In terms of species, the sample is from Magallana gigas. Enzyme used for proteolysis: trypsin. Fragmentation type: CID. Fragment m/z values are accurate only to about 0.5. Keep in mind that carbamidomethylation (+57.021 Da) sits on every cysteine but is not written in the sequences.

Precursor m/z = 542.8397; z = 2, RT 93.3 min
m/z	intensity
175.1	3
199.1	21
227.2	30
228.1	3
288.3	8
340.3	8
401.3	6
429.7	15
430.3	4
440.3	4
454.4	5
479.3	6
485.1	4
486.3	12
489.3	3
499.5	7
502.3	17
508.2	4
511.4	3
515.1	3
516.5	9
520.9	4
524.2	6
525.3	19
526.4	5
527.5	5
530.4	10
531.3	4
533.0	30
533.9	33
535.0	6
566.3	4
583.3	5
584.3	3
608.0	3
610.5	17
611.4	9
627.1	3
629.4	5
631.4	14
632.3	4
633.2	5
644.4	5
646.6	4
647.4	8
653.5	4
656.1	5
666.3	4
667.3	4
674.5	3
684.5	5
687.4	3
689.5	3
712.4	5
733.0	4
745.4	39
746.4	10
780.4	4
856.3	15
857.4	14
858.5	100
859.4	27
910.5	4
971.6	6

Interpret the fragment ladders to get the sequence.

Precursor m/z = 542.8397, charge = 2+, neutral mass = 1083.665 Da.

y ladder from the C-terminus, baseline water + proton = 19.018:
y1 175.1: +156.1 = R
y2 288.3: +113.2 = L/I
y3 401.3: +113.0 = L/I
y4 502.3: +101.0 = T
y5 631.4: +129.1 = E
y6 745.4: +114.0 = N
y7 858.5: +113.1 = L/I
y8 971.6: +113.1 = L/I
Going from the last y ion to the whole peptide (MH+): 113.1 = L/I

b series, read from the N-terminus, beginning at a proton (1.007):
b2 227.2: +226.2 = a gap that fits E + P, or L/I + L/I (order open)
b3 340.3: +113.1 = L/I
b4 454.4: +114.1 = N
b5 583.3: +128.9 = E
b6 684.5: +101.2 = T
b8 910.5: +226.0 = a gap that fits E + P, or L/I + L/I (order open)
From the last b ion to the whole peptide (MH+ - H2O): 156.2 = R

Peptide: ILLNETLLR | calculated mass: 1083.665 Da. The ladders do not distinguish L from I.

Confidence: near certain, 99%
Marked peaks: 858.5 is y7, 745.4 is y6, 533.9 is p-18^2+, 227.2 is b2, 859.4 is y7 isotope, 199.1 is a2, 502.3 is y4, 429.7 is y7^2+, 631.4 is y5, 486.3 is y8^2+, 746.4 is y6 isotope, 340.3 is b3, 288.3 is y2, 401.3 is y3, 971.6 is y8, 583.3 is b5, 684.5 is b6, 454.4 is b4, 667.3 is b6-17, 632.3 is y5 isotope, 910.5 is b8, 780.4 is b7-17, 666.3 is b6-18, 566.3 is b5-17, 175.1 is y1